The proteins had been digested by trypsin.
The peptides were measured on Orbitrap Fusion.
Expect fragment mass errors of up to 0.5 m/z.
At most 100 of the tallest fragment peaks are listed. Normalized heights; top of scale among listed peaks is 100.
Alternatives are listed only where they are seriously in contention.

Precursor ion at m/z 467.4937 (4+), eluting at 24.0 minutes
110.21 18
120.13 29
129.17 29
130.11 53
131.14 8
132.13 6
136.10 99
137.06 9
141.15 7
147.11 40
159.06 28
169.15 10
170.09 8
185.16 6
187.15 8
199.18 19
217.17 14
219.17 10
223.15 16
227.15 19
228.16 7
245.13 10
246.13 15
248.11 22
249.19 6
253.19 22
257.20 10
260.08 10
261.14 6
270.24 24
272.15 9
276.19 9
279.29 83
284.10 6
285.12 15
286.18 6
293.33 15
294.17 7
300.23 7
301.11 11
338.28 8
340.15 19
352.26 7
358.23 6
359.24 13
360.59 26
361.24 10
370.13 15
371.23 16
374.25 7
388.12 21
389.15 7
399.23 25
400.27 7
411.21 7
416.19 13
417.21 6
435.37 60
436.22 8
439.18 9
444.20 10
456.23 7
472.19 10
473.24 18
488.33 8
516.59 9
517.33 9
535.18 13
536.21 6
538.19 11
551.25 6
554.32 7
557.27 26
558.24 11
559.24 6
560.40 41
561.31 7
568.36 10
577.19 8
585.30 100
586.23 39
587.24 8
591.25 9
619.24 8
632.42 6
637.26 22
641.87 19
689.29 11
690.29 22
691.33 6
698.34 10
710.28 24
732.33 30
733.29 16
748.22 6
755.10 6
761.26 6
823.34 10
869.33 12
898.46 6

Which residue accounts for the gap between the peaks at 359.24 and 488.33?
The distance between the peaks is 129.09, which fits the residue mass of glutamate (E), 129.04.

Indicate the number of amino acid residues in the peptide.
14 residues long.

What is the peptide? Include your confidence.
* IREWYSYHFPELVK [0.99]

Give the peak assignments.
* 110.21 = Imm-H
* 120.13 = Imm-F
* 130.11 = y1-NH3
* 136.10 = Imm-Y
* 147.11 = y1
* 159.06 = Imm-W
* 246.13 = y2
* 253.19 = b2-NH3
* 270.24 = b2
* 293.33 = b4(2+) or y5(2+)
* 359.24 = y3
* 371.23 = a3
* 399.23 = b3
* 400.27 = b3 13C
* 435.37 = y7(2+)
* 488.33 = y4
* 557.27 = a4
* 560.40 = y9(2+)
* 585.30 = b4 or y5
* 641.87 = y10(2+) or b9(2+)
* 690.29 = b10(2+)
* 732.33 = y6
* 733.29 = y6 13C
* 748.22 = b5

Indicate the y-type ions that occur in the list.
y1, y2, y3, y4, y6, y7 and y9.

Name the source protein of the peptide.
Nucleolar protein 56 (Nop56, Q8IGT5, Drosophila melanogaster), residues 190 to 203.

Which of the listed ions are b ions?
b2, b3, b5 and b10.

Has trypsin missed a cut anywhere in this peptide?
Uncut after R2; total 1.